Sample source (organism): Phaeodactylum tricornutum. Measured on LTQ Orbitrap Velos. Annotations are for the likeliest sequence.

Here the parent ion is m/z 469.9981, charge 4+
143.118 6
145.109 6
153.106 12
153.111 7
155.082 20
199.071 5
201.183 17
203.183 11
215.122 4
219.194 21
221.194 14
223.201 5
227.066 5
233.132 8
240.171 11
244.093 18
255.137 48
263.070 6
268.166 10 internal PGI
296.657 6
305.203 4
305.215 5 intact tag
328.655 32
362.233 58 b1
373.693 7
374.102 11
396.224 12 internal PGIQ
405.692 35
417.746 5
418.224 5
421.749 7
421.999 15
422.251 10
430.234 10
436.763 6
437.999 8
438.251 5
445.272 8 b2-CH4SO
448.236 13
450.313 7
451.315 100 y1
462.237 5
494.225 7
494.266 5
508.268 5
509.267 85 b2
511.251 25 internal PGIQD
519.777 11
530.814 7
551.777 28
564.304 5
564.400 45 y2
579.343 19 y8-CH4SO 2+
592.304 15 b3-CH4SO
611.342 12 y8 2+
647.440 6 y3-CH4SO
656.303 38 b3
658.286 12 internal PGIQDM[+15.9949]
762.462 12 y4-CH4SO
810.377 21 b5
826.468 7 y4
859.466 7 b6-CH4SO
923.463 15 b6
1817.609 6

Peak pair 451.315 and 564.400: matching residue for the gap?
The separation is 113.085, consistent with leucine or isoleucine (L/I) at residue mass 113.084.

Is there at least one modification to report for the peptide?
Yes. Modification list: an iTRAQ 8-plex tag on the N-terminus, oxidation on M2, oxidation on M3, oxidation on M9 and an iTRAQ 8-plex tag on K11.

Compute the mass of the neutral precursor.
Neutral mass = 4 × (m/z − 1.00728) = 1875.963 Da.

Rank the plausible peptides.
[+304.2054]-GM[+15.9949]M[+15.9949]PGIQDM[+15.9949]LK[+304.2054]
Confidence in the match: 0.99

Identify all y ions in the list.
y1, y2, y4 and y8.

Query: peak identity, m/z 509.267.
The signal at m/z 509.267 corresponds to b2, namely the first 2 residues (GM), charge 1+.

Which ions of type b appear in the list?
b1, b2, b3, b5 and b6.

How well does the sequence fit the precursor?
The calculated m/z is 470.0002, so the error is -4.5 ppm.